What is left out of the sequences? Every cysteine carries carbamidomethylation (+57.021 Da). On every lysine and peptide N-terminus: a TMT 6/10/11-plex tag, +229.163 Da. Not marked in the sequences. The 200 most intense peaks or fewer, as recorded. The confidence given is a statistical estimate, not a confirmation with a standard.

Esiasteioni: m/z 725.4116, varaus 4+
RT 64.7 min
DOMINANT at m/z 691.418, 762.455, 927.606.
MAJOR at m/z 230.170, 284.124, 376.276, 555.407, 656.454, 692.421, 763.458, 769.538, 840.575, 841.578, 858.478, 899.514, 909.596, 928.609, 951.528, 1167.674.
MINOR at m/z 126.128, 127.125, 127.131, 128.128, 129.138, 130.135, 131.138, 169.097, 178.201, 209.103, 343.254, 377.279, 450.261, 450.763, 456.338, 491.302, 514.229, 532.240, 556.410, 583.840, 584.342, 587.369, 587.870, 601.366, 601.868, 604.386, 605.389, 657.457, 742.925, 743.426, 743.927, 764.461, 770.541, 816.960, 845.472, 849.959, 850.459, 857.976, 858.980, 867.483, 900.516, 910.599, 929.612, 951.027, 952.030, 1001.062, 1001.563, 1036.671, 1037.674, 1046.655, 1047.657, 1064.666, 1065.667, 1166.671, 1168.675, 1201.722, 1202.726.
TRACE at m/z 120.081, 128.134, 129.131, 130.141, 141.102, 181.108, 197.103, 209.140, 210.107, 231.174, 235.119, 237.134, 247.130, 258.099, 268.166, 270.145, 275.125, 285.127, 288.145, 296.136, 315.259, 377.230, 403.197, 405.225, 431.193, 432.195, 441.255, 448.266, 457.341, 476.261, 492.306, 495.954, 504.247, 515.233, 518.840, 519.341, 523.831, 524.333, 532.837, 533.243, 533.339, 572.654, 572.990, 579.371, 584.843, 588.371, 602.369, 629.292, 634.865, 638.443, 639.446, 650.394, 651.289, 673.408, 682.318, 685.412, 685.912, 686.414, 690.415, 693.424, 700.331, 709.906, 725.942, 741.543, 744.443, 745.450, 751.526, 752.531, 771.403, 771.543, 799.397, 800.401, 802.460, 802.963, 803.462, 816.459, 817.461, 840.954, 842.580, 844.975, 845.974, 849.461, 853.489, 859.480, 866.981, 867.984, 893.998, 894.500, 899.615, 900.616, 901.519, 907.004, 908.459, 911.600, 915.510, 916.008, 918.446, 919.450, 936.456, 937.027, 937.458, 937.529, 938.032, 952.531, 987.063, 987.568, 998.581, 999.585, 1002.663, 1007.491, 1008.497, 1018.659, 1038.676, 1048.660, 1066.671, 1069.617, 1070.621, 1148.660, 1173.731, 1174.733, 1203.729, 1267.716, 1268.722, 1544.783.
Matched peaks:
120.081,immonium F
126.128,reporter ion
127.125,reporter ion
127.131,reporter ion
128.128,reporter ion
128.134,reporter ion
129.131,reporter ion
129.138,reporter ion
130.135,reporter ion
130.141,reporter ion
131.138,reporter ion
141.102,internal PA-CO
169.097,internal PA
181.108,internal HA-CO
209.103,internal HA
209.140,internal VH-CO
210.107,internal HA 13C
230.170,intact tag
231.174,intact tag 13C
235.119,internal HP
237.134,internal VH
247.130,internal HH-CO
268.166,internal PAV
270.145,internal TPA
275.125,internal HH
284.124,internal PAD
285.127,internal PAD 13C
296.136,internal ASH
315.259,a1
343.254,b1
376.276,y1
377.279,y1 13C
405.225,internal PAVH
431.193,internal PADF
432.195,internal PADF 13C
441.255,y6-H2O++
450.261,y6++
450.763,y6++ 13C
456.338,b2
457.341,b2 13C
476.261,internal PAVHA
491.302,y2
492.306,y2 13C
523.831,b8-H2O++
524.333,b8-H2O++ 13C
532.240,internal PADFT
532.837,b8++
533.243,internal PADFT 13C
533.339,b8++ 13C
555.407,b3
556.410,b3 13C
583.840,y9++
584.342,y9++ 13C
584.843,y9++ 13C2
601.366,b9++
601.868,b9++ 13C
602.369,b9++ 13C2
604.386,y3
605.389,y3 13C
629.292,internal PADFTP
638.443,b4-H2O
639.446,b4-H2O 13C
656.454,b4
657.457,b4 13C
673.408,y4-H2O
685.412,b11++
691.418,y4
692.421,y4 13C
693.424,y4 13C2
741.543,a5
742.925,b12++
743.426,b12++ 13C
743.927,b12++ 13C2
744.443,y5-H2O
751.526,b5-H2O
752.531,b5-H2O 13C
762.455,y5
763.458,y5 13C
764.461,y5 13C2
769.538,b5
770.541,b5 13C
771.543,b5 13C2
816.459,b13++
840.575,b6
841.578,b6 13C
842.580,b6 13C2
849.461,y14++
857.976,b14-H2O++
866.981,b14++
899.514,y6
899.615,a7
900.516,y6 13C
901.519,y6 13C2
909.596,b7-H2O
910.599,b7-H2O 13C
911.600,b7-H2O 13C2
915.510,b15++
916.008,b15++ 13C
927.606,b7
928.609,b7 13C
929.612,b7 13C2
951.027,b16++
998.581,y7
999.585,y7 13C
1036.671,a8
1037.674,a8 13C
1038.676,a8 13C2
1046.655,b8-H2O
1047.657,b8-H2O 13C
1048.660,b8-H2O 13C2
1064.666,b8
1065.667,b8 13C
1066.671,b8 13C2
1069.617,y8
1070.621,y8 13C
1148.660,y9-H2O
1166.671,y9
1167.674,y9 13C
1168.675,y9 13C2
1173.731,a9
1174.733,a9 13C
1201.722,b9
1202.726,b9 13C
1203.729,b9 13C2
1267.716,y10
1268.722,y10 13C
Putative peptide: LLVTLASHHPADFTPAVHASLDK (prob. 99%)
Chemical formula: C127[13C]8H214N32[15N]2O36 | Calculated mass: 2897.6169 Da | Measured neutral mass: 2897.617 Da

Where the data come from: Organism: Mus musculus. The protein sample was treated with trypsin for digestion. Setup: Orbitrap Fusion Lumos, HCD.